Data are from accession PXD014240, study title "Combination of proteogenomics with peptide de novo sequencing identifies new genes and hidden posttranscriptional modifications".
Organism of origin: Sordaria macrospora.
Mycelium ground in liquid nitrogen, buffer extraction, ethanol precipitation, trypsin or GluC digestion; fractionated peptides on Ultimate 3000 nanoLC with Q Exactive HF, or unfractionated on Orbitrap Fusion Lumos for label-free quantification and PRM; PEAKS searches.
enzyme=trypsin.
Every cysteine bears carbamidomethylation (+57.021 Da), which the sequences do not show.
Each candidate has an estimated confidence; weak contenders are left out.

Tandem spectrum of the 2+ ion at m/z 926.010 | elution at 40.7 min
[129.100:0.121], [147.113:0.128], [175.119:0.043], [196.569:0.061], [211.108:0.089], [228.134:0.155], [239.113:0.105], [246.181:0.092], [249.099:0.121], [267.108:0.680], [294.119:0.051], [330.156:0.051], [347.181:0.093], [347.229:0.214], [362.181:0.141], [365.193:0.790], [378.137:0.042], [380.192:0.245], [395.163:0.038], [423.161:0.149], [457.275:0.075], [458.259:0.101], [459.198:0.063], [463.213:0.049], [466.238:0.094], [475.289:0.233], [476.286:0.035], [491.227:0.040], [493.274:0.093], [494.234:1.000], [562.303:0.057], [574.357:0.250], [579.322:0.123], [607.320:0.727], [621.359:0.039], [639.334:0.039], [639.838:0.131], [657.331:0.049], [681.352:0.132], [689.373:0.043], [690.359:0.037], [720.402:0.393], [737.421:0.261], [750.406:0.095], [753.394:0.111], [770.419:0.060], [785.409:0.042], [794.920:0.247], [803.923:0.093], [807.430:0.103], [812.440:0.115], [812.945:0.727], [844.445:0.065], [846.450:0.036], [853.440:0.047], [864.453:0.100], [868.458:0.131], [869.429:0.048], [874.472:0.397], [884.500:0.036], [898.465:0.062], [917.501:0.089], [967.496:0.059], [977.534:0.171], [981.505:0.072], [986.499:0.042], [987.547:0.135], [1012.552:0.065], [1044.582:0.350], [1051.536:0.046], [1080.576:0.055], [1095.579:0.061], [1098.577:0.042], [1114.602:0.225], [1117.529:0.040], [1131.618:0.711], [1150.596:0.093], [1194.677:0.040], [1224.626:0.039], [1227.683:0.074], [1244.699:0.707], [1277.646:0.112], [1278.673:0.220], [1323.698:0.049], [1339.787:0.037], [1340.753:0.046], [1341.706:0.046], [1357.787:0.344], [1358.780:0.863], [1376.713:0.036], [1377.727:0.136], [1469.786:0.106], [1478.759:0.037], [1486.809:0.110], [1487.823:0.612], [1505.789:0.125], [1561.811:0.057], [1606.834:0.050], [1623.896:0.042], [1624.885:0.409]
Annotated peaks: 147.113 = y1, 211.108 = b2-NH3, 228.134 = b2, 239.113 = internal HE-CO, 246.181 = y2, 249.099 = internal HE-H2O, 267.108 = internal HE, 347.181 = b3-H2O, 347.229 = y3, 362.181 = internal HEI-H2O, 365.193 = b3, 380.192 = internal HEI, 457.275 = y4-H2O, 458.259 = y4-NH3, 466.238 = a4, 475.289 = y4, 493.274 = internal HEIL, 494.234 = b4, 574.357 = y5, 579.322 = a5, 607.320 = b5, 639.334 = b11(2+), 720.402 = b6, 737.421 = y6, 794.920 = b14-NH3(2+), 803.923 = y14-NH3(2+), 807.430 = b7, 812.440 = y14(2+), 844.445 = b15-NH3(2+), 846.450 = b8-H2O, 864.453 = b8, 874.472 = y7, 917.501 = parent-NH3(2+), 977.534 = b9, 987.547 = y8, 1044.582 = y9, 1114.602 = b10, 1131.618 = y10, 1227.683 = y11-NH3, 1244.699 = y11, 1277.646 = b11, 1339.787 = y12-H2O, 1340.753 = y12-NH3, 1357.787 = y12, 1376.713 = b12, 1469.786 = y13-NH3, 1486.809 = y13, 1606.834 = y14-NH3, 1623.896 = y14
Assignment: VQHEILSGLHYVQTVK
Assignment confidence: 0.99
Modified residues: none
Elemental formula: C84H135N23O24
Cleavages seen: 14 of 15
Taxon: Sordaria macrospora
Order not fixed by the main ion series: V1-Q2